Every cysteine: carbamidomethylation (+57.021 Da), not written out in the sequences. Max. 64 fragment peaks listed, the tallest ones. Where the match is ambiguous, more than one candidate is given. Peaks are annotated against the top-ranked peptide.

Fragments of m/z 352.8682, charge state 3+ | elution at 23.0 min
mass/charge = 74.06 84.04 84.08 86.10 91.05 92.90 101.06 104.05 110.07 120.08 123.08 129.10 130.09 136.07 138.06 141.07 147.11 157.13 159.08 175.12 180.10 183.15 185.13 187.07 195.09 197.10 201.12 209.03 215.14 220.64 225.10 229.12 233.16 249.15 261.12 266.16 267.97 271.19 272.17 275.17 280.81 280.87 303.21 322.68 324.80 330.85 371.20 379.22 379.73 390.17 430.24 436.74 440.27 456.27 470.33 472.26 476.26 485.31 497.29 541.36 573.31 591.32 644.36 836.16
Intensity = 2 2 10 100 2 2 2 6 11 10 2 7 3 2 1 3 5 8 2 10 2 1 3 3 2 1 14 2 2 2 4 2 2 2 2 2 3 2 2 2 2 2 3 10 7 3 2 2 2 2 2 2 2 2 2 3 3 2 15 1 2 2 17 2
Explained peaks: [(175.12, "y1 +R"), (303.21, "y2 +K"), (440.27, "y3 +H"), (220.64, "y3^2"), (497.29, "y4 +G"), (249.15, "y4^2"), (644.36, "y5 +F"), (322.68, "y5^2"), (379.22, "y6^2 +I"), (436.74, "y7^2 +D"), (472.26, "y8^2 +A"), (185.13, "b2 +LA"), (157.13, "a2"), (159.08, "int AD-28"), (187.07, "int AD"), (195.09, "int GH"), (201.12, "int DI-28"), (229.12, "int DI"), (266.16, "int HK"), (84.08, "imm K-17"), (86.10, "imm L/I"), (110.07, "imm H"), (120.08, "imm F")]
Peptide call: LADIFGHKR (0.99)
PTMs: none
Precursor mass error: -4.6 ppm
Cleavages seen: 8 of 8
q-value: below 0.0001
Organism: Nitrospira moscoviensis
Neutral mass: 1055.583 Da

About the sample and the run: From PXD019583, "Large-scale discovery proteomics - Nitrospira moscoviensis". The biological material was derived from Nitrospira moscoviensis. Experimental condition: run type: fraction series; strain: M-1; genome: NZ_CP011801.1; material: cells; medium: NOB mineral salts medium with nitrite; setting: membrane bioreactor, steady state; extract: soluble protein fraction, high pH reversed-phase fractionated; fraction: high pH fraction 6. Enzyme: trypsin. Instrument | Q Exactive.